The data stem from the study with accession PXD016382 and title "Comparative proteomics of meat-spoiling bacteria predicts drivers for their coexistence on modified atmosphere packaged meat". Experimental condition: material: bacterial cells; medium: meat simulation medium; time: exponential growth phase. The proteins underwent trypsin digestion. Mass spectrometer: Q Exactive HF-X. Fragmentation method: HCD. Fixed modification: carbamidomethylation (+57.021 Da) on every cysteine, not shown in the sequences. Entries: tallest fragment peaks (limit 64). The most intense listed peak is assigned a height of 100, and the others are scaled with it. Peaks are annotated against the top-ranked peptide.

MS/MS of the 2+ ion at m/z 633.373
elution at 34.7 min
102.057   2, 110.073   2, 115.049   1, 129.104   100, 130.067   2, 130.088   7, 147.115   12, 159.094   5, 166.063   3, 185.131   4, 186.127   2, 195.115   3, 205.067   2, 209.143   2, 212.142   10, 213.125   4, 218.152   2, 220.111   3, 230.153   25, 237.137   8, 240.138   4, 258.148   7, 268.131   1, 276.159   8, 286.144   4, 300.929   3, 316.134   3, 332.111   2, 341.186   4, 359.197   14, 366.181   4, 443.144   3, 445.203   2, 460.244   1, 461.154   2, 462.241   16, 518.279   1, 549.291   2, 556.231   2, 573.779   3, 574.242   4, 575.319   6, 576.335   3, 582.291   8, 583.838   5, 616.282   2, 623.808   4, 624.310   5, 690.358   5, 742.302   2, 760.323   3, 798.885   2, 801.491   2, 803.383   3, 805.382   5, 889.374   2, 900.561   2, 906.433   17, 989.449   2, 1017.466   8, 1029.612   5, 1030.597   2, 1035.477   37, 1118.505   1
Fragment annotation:
mz,ion
129.104,y1-H2O
147.115,y1
237.137,b2
130.088,y1-NH3
575.319,y11-NH3^2
1029.612,y10
583.838,y11^2
366.181,b3
900.561,y9
110.073,imm(H)
218.152,y2
801.491,y8
209.143,a2
102.057,imm(E)
Plausible peptides:
#1 VHEVTAQLAVAK (0.90)
Theoretical neutral mass: 1264.7139 Da
Explained intensity: 38%
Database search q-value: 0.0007
Another precursor seems to contribute: TKETDDIWEK [z=2] - b2 230.153, y2 276.159, b3 359.197, b4 460.244, y3 462.241, y5 690.358, b7 803.383, y6 805.382, y7 906.433, y8 1035.477